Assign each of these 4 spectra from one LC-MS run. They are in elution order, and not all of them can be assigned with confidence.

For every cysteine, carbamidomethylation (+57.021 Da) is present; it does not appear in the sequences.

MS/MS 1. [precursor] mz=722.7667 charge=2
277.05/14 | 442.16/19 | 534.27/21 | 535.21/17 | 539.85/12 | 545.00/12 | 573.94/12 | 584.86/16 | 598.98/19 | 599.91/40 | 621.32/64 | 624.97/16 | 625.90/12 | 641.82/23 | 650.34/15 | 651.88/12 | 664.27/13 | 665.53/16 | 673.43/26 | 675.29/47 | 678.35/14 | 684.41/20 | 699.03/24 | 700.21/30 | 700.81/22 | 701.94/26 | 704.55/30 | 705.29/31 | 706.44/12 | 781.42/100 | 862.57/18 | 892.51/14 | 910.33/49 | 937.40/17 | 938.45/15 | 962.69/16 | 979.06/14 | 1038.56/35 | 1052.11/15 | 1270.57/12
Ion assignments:
| m/z | ion |
|---|---|
| 621.32 | y5 |
| 781.42 | y6 +C |
| 910.33 | y7 +E |
| 1038.56 | y8 +Q |
| 599.91 | y9^2 +C |
| 664.27 | b5 |
| 1270.57 | b10 |
Call: MDCQECPEGYR, 0.98
Monoisotopic mass: 1443.5217 Da
Matched intensity: 33%
Backbone bonds with an ion: 6 of 10
Taxon: Homo sapiens

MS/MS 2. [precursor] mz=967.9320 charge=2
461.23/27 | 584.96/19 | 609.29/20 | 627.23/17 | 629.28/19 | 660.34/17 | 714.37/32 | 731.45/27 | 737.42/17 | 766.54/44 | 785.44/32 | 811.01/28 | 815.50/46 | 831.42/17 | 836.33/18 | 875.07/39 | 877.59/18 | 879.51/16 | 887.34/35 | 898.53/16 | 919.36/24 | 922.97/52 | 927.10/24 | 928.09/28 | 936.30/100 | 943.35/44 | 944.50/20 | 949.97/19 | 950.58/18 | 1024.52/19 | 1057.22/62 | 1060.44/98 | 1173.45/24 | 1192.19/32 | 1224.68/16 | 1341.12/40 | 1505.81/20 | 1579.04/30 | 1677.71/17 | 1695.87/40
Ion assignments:
| m/z | ion |
|---|---|
| 731.45 | y6 |
| 1060.44 | y9 +VTE |
| 1173.45 | y10 +L |
| 1677.71 | y14 |
| 875.07 | y15^2 +A |
| 629.28 | b6-H2O |
Call: SVACQTDLVTENADHM(+15.99)K, 0.50

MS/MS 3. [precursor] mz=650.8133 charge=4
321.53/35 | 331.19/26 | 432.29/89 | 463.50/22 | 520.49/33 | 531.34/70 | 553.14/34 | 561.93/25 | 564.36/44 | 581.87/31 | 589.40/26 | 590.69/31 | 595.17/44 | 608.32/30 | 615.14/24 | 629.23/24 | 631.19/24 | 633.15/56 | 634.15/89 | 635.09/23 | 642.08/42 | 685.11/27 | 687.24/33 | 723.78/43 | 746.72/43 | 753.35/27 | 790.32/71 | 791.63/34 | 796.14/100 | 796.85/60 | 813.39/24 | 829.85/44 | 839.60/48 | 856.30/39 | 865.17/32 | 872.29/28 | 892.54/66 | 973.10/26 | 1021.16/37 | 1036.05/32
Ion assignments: no ion series assigned
Call: no confident match

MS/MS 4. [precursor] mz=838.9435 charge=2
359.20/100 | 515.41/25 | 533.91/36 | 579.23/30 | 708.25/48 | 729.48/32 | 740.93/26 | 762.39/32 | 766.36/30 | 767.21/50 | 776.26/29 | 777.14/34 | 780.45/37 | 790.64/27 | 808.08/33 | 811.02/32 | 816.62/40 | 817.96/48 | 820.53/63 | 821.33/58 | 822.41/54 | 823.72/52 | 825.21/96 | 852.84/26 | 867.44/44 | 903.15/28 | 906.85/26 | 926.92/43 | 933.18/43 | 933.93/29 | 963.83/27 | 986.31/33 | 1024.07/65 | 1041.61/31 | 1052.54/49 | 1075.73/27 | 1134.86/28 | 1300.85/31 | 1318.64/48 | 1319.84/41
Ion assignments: no ion series assigned
Call: none found

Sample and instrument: Material from Homo sapiens was analysed. Conditions of this sample: strain: CAL-51; material: cell lysate immunoprecipitate; health: breast carcinoma; treatment: control IgG; extract: SDS-PAGE gel band above 170 kDa. Digestion of the proteins employed trypsin. Instrument of acquisition: LTQ Orbitrap Elite. Fragment masses are of low resolution, good to about 0.5 m/z.